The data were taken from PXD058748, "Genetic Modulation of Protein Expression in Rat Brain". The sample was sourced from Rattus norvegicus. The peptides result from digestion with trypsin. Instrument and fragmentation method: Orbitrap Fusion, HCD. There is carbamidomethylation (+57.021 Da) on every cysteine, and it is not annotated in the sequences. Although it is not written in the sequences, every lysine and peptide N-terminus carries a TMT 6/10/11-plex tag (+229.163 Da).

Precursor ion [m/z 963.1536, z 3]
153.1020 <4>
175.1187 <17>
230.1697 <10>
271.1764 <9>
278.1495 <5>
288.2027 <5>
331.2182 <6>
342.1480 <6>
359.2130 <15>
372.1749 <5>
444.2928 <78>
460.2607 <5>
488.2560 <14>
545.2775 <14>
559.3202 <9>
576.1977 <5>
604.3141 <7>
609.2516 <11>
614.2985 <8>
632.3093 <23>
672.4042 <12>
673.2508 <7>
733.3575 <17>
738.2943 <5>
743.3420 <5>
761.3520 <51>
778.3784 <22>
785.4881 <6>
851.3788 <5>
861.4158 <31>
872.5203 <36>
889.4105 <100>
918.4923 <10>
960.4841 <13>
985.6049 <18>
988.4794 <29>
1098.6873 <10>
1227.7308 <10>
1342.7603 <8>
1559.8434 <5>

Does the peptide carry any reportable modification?
Yes. Mods: oxidation on M10.

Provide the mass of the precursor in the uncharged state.
Subtract 1.00728 from the m/z and multiply the result by 3: 2886.439 Da.

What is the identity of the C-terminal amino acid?
Arginine [R].

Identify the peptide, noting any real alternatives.
EEGSEQVPPM[Oxidation]SEDELISIIDGVLR, probability 0.99

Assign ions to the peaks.
y(1) 175.1187, whole tag 230.1697, y(2)-17 271.1764, y(2) 288.2027, a(1) 331.2182, int(PPM[Oxidation]) 342.1480, b(1) 359.2130, y(4) 444.2928, a(2) 460.2607, b(2) 488.2560, b(3) 545.2775, y(5) 559.3202, int(PM[Oxidation]SED) 576.1977, a(4) 604.3141, b(4)-18 614.2985, b(4) 632.3093, y(6) 672.4042, int(PPM[Oxidation]SED) 673.2508, a(5) 733.3575, b(5)-18 743.3420, b(5) 761.3520, y(7) 785.4881, a(6) 861.4158, y(8) 872.5203, b(6) 889.4105, a(7) 960.4841, y(9) 985.6049, b(7) 988.4794, y(10) 1098.6873, y(11) 1227.7308, y(12) 1342.7603

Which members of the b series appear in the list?
b1, b2, b3, b4, b5, b6 and b7.

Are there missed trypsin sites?
There are none.